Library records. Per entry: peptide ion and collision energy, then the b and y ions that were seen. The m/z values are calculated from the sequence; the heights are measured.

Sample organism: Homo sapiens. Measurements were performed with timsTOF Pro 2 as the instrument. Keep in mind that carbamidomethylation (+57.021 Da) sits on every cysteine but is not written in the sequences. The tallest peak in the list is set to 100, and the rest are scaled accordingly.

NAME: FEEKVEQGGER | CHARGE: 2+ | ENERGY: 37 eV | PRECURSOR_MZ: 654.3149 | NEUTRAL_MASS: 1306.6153
# Mass	abundance	ion
890.425	100	b7
774.374	81	y7
546.263	75	y5
902.469	60	y8
675.306	51	y6
1031.512	49	y9
418.204	40	y4

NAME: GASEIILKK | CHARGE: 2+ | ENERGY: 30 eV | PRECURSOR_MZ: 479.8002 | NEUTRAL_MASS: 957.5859
# Mass	abundance	ion
614.460	100	y5
830.535	57	y7
345.140	49	b4
743.503	46	y6
275.208	42	y2
501.376	39	y4
388.292	34	y3
571.309	30	b6
812.488	24	b8
458.225	23	b5

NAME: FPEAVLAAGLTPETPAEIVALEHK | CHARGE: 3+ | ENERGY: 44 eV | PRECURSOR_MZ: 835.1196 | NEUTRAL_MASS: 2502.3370
# Mass	abundance	ion
553.814	100	y10++
799.435	74	b8
469.769	71	y8++
1106.620	69	y10
728.398	69	b7
445.208	68	b4
544.277	68	b5
597.336	67	y5
657.361	66	b6
717.385	64	y13++
413.214	56	y3
938.531	54	y8
856.456	49	b9
809.488	47	y7
1336.711	47	y12
1397.731	47	b14
604.338	43	y11++
969.540	43	b10
1070.588	40	b11
696.404	35	y6
1433.763	35	y13
1009.568	15	y9
1207.668	7	y11

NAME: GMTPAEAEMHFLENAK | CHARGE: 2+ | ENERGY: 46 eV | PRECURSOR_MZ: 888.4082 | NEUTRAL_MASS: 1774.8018
# Mass	abundance	ion
218.150	100	y2
587.249	90	b6
658.286	82	b7
787.329	75	b8
290.117	74	b3
574.320	56	y5
858.447	56	y7
721.388	54	y6
1486.699	49	y13
332.193	48	y3
989.487	48	y8
1587.747	40	y14
1318.610	37	y11
461.235	27	y4
1389.647	27	y12
1315.581	24	b12
1189.567	22	y10
1202.497	20	b11
1055.428	19	b10
1118.530	17	y9

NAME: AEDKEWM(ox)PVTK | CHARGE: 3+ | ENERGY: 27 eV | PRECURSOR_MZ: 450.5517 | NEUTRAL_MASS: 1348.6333
# Mass	abundance	ion
444.282	100	y4
517.771	77	y8++
575.284	76	y9++
591.317	59	y5
759.331	59	b6
380.169	54	b6++
316.114	52	b3
444.209	48	b4
573.251	45	b5
906.366	41	b7
502.213	40	b8++
248.160	37	y2
639.805	36	y10++
906.439	20	y7
777.396	16	y6

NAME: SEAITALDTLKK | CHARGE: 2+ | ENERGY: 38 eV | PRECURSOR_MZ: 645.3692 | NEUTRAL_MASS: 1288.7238
# Mass	abundance	ion
889.535	100	y8
288.119	62	b3
717.451	61	y6
489.340	57	y4
573.288	55	b6
788.488	51	y7
604.366	50	y5
1073.656	43	y10
401.203	42	b4
686.372	41	b7
1002.619	29	y9

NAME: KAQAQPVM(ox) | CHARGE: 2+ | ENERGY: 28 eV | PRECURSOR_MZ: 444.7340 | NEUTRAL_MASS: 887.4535
# Mass	abundance	ion
265.122	100	y2
527.294	79	b5
399.235	75	b4
362.174	67	y3
328.198	64	b3
723.415	50	b7
624.346	43	b6

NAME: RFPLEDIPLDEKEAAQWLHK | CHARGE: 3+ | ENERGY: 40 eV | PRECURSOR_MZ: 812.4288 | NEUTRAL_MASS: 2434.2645
# Mass	abundance	ion
827.428	100	b14++
1140.089	100	y19++
677.841	90	y11++
758.383	89	b6
620.328	82	y10++
782.910	80	y13++
1020.015	80	b17++
555.806	79	y9++
791.909	79	b13++
839.452	71	y14++
284.172	70	y2
1196.631	70	b10
304.177	68	b2
1467.759	67	y12
491.759	65	y8++
1110.605	63	y9
871.467	60	b7
782.431	55	y6
968.520	55	b8
1325.674	55	b11
1081.604	52	b9
1354.675	48	y11
643.356	47	b5
853.468	12	y7

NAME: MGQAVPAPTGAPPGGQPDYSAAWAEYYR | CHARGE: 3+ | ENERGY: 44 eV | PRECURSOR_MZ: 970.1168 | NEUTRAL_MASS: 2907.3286
# Mass	abundance	ion
388.165	100	b4
964.434	82	y17++
630.288	57	y4
1491.654	52	y12
1211.559	49	y23++
746.331	47	y12++
317.128	43	b3
1028.463	43	y19++
655.323	39	b7
1078.535	39	b12
981.482	37	b11
1417.689	35	b16
501.246	33	y3
444.206	32	y6++
958.442	32	y7
701.325	31	y5
1116.511	29	y9
487.233	21	b5
887.405	21	y6
584.286	7	b6

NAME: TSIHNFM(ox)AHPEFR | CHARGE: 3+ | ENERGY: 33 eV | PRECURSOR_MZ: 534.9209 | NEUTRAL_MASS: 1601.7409
# Mass	abundance	ion
274.645	100	y4++
548.283	87	y4
582.766	73	y9++
553.273	64	b5
343.174	47	y5++
685.342	40	y5
525.745	34	y8++
751.354	33	y12++
439.230	32	b4
651.296	31	y10++
451.230	27	y3
322.187	26	y2
700.341	24	b6
756.379	24	y6
847.377	23	b7
903.414	20	y7
1164.526	18	y9
226.119	16	y3++
918.414	16	b8
1050.483	15	y8

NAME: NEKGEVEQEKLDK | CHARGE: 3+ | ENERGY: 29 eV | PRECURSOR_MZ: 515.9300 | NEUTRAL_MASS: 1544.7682
# Mass	abundance	ion
372.188	100	b3
716.370	88	y12++
632.361	88	y5
651.849	83	y11++
786.363	79	b7
559.290	75	y9++
503.319	74	y4
642.825	62	b11++
700.339	61	b12++
558.252	59	b5
587.801	57	y10++
657.320	48	b6
988.531	48	y8
262.140	43	y2
445.235	42	y7++
889.463	41	y7
375.224	41	y3
914.421	33	b8
1117.573	33	y9
760.420	20	y6
1174.595	7	y10

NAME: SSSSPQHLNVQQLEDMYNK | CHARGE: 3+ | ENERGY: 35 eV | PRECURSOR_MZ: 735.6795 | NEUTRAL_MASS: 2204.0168
# Mass	abundance	ion
912.413	100	y7
928.952	91	y15++
584.769	86	y9++
1165.560	80	b11
424.219	79	y3
799.329	75	y6
469.720	67	b9++
1037.501	63	b10
703.855	59	b13++
972.468	58	y16++
938.433	51	b9
583.283	43	b11++
1015.984	41	y17++
1040.472	38	y8
670.286	34	y5

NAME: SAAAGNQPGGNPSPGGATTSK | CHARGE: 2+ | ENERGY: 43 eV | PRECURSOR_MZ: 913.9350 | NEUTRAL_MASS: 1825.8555
# Mass	abundance	ion
600.274	100	b7
1016.501	86	y11
472.215	77	b6
925.412	71	b11
507.277	63	y5
805.405	63	y9
621.320	62	y7
1526.719	60	y17
436.240	59	y4
1130.544	55	y13
358.172	54	b5
1391.630	52	b17
1073.522	50	y12
1109.497	49	b13
1227.596	48	y14
1320.593	47	b16
902.458	46	y10
718.373	41	y8
1022.465	26	b12
811.369	22	b10